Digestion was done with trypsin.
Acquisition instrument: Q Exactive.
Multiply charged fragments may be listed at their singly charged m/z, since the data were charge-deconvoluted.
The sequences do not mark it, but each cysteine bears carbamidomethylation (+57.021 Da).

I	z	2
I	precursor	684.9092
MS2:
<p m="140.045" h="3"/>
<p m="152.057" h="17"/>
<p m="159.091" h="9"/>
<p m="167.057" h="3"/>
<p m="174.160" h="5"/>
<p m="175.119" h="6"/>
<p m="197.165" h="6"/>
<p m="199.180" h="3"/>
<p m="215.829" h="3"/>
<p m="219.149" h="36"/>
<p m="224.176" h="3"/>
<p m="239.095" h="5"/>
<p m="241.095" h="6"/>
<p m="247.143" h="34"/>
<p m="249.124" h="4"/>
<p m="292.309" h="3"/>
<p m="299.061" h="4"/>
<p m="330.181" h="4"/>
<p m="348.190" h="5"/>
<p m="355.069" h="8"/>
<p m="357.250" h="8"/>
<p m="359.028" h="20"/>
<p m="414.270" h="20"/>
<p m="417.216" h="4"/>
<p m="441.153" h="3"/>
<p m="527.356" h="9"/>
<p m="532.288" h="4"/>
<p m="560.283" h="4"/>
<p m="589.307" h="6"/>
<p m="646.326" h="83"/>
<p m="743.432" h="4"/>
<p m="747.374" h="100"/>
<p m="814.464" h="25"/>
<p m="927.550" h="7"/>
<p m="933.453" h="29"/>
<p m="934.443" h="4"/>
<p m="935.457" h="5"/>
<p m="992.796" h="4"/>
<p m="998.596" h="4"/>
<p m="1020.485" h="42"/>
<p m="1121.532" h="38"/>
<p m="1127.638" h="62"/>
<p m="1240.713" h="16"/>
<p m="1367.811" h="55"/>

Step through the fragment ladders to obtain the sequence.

Precursor m/z 684.9092, charge 2+, neutral mass 1367.804 Da.

The y ladder begins at 19.018 (water plus a proton) and is read from the C-terminus:
y? 357.250: +338.232 = an unread stretch
y? 414.270: +57.020 = G
y? 527.356: +113.086 = L/I
y? 743.432: +216.076 = a mass that would fit D + T, or E + S
y? 814.464: +71.032 = A
y? 927.550: +113.086 = L/I
y? 998.596: +71.046 = A
y? 1127.638: +129.042 = E
y? 1240.713: +113.075 = L/I
Remaining mass between the last y ion and MH+: 128.10 = K

These steps get as far as KLEALA<216.076>LG<338.232>, leaving the gaps open. Each L may be isoleucine.

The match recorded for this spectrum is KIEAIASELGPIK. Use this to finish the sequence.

The gap of 216.076 is SE, calculated 216.075.
The gap of 338.232 is PIK, calculated 338.232.
The peptide's calculated mass is 1367.802 Da.

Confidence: 0.99
Identified fragments: 357.25: y3; 414.27: y4; 527.36: y5; 743.43: y7; 814.46: y8; 927.55: y9; 998.60: y10; 1127.64: y11; 1240.71: y12; 224.18: b2-18